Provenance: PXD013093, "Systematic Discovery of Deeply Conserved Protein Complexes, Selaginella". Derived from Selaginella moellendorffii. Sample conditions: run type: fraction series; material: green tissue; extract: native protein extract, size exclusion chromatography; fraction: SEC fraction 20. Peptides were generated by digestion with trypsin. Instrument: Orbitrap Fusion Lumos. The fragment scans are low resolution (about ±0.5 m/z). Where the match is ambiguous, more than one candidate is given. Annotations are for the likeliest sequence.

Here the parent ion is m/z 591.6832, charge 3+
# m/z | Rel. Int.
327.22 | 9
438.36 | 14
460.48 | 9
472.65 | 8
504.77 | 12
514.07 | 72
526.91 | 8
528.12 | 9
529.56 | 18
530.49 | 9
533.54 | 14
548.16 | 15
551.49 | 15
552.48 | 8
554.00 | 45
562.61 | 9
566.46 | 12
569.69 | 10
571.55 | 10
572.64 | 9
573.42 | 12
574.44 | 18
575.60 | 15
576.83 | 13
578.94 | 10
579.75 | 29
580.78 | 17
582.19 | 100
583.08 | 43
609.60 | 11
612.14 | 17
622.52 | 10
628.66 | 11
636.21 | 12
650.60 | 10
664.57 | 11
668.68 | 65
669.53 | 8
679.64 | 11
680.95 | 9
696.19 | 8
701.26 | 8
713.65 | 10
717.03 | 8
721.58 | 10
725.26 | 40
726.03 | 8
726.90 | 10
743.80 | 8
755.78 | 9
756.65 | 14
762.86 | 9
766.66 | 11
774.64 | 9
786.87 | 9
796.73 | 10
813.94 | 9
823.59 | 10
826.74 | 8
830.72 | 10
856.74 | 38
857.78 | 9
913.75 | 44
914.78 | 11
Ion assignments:
574.44: y5
721.58: y6
612.14: y10++
668.68: y11++
725.26: y12++
554.00: y14+++
438.36: b5
551.49: b6
679.64: b7
526.91: b10++
664.57: b12++
Suggested sequence: GGPLLLKPIYFQGLEK [98%]
Mods: none
Calculated monoisotopic mass: 1772.0236 Da
Error: +2.3 ppm
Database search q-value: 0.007
Source protein: Peptidase M20 dimerisation domain-containing protein (SELMODRAFT_114521, D8SDD4)
Location: 52-67